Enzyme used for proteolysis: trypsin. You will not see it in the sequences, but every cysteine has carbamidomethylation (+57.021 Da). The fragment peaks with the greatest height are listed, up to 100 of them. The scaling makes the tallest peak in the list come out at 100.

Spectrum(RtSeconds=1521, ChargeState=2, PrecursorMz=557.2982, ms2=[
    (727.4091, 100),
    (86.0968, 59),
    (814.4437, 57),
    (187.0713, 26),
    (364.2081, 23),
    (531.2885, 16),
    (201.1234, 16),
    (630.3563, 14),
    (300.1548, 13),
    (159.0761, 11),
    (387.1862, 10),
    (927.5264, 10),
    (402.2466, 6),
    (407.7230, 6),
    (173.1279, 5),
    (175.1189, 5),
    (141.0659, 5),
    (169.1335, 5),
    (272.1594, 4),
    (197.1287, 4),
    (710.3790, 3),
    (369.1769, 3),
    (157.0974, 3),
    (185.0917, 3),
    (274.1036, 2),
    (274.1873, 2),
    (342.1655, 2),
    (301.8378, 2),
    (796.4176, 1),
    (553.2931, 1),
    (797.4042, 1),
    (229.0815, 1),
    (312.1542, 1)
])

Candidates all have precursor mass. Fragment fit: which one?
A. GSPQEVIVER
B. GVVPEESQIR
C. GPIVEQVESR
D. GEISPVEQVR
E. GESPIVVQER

GEISPVEQVR, labeled D. Matched b and y ions: 1 for A, 2 for B, 1 for C, 13 for D and 6 for E.

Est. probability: 99%
Ions assigned: 86.0968 = Imm-L/I, 157.0974 = internal SP-CO, 159.0761 = a2, 169.1335 = internal PV-CO, 173.1279 = internal IS-CO, 175.1189 = y1, 185.0917 = internal SP, 187.0713 = b2, 197.1287 = internal PV, 201.1234 = internal IS, 272.1594 = a3, 274.1873 = y2, 300.1548 = b3, 364.2081 = y6²⁺, 369.1769 = b4-H2O, 387.1862 = b4, 402.2466 = y3, 407.7230 = y7²⁺, 531.2885 = y4, 630.3563 = y5, 710.3790 = y6-NH3, 727.4091 = y6, 814.4437 = y7, 927.5264 = y8